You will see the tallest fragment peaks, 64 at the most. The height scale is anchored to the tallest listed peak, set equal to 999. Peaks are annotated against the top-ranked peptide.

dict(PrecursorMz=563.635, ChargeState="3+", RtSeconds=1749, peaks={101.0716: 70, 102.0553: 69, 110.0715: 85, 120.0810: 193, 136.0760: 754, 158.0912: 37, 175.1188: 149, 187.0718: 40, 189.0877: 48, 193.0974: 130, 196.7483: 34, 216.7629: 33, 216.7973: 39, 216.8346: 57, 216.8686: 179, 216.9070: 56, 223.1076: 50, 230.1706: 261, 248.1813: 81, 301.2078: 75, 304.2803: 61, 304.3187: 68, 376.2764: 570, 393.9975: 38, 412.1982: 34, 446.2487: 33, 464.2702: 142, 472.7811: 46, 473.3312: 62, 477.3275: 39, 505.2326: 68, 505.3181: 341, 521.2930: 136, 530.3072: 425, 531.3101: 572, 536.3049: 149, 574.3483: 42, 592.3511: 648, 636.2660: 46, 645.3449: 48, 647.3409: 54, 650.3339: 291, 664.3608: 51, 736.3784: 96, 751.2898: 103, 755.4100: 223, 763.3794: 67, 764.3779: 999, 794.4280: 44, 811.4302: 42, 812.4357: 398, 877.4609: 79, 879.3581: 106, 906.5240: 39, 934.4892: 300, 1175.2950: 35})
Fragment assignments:
m/z 102.0553: imm E
m/z 136.0760: imm Y
m/z 187.0718: int(GE)
m/z 230.1706: tag ion
m/z 301.2078: b1
m/z 376.2764: y1
m/z 464.2702: b2
m/z 505.3181: y2
m/z 521.2930: b3
m/z 592.3511: y3
m/z 650.3339: b4
m/z 736.3784: a5
m/z 755.4100: y4
m/z 764.3779: b5
m/z 794.4280: y5-H2O
m/z 812.4357: y5
m/z 877.4609: b6
m/z 934.4892: b7
Proposed peptide: (+229.16)-AYGENIGYSEK(+229.16)
Est. probability: 99%
Mods: a TMT 6/10/11-plex tag on the N-terminus and a TMT 6/10/11-plex tag on K11; Intensity explained: 61%; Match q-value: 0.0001; Protein: Sodium/potassium-transporting ATPase subunit beta-1 (Atp1b1, P07340); Order not fixed by the main ion series: none

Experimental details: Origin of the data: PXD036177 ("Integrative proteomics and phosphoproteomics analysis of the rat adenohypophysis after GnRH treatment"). Sampled organism(s): Rattus norvegicus. Experimental condition: material: adenohypophysis; multiplexed conditions: negative control and GnRH (gonadorelin) treated. Proteolysis was carried out with trypsin. Instrument: Q Exactive HF; fragmentation: HCD.